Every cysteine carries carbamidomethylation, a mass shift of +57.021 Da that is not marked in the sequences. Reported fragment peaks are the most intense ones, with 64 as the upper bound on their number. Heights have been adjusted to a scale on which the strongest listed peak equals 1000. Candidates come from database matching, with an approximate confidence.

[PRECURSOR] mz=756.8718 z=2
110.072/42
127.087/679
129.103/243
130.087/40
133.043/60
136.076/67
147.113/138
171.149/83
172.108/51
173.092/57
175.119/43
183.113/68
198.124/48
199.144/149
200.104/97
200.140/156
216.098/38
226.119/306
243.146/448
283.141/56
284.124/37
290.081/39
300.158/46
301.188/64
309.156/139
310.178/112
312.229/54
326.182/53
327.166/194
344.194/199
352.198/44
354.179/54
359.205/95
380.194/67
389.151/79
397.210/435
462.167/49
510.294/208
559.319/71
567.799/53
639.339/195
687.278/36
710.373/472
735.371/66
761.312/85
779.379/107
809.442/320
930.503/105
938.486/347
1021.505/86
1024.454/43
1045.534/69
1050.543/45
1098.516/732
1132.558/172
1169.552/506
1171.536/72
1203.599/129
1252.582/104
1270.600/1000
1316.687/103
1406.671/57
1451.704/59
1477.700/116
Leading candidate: AK(+43.01)TACEVAEISYK
Confidence: high, 90%
Elemental formula: C64H105N17O23S | Calculated mass: 1511.7290 Da | Error: +0.0 ppm | Organism: Enterobacter cloacae
What each peak is: 147.113 (y1), 310.178 (y2), 397.210 (y3), 510.294 (y4), 639.339 (y5), 710.373 (y6), 809.442 (y7), 938.486 (y8), 1098.516 (y9), 1169.552 (y10), 1270.600 (y11), 243.146 (b2), 344.194 (b3), 129.103 (y1-H2O), 130.087 (y1-NH3), 1252.582 (y11-H2O), 226.119 (b2-NH3), 326.182 (b3-H2O), 327.166 (b3-NH3), 687.278 (b6-NH3), 173.092 (internal TA), 290.081 (internal CE), 300.158 (internal EVA), 389.151 (internal CEV), 462.167 (internal TACE), 133.043 (Imm-C(cam)), 136.076 (Imm-Y)

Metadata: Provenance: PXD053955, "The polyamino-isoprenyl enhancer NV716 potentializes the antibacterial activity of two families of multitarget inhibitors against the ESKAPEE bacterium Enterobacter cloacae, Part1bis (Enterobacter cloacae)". Taxon: Enterobacter cloacae. Sample details: strain: ATCC 23355; material: cell lysate; extract: streptavidin enrichment of click-labelled proteins. The enzyme used for digestion was trypsin. Instrument for these spectra: Q Exactive Plus. Peaks come from MaxQuant's processed lists, in which most multiply charged fragments are given as 1+.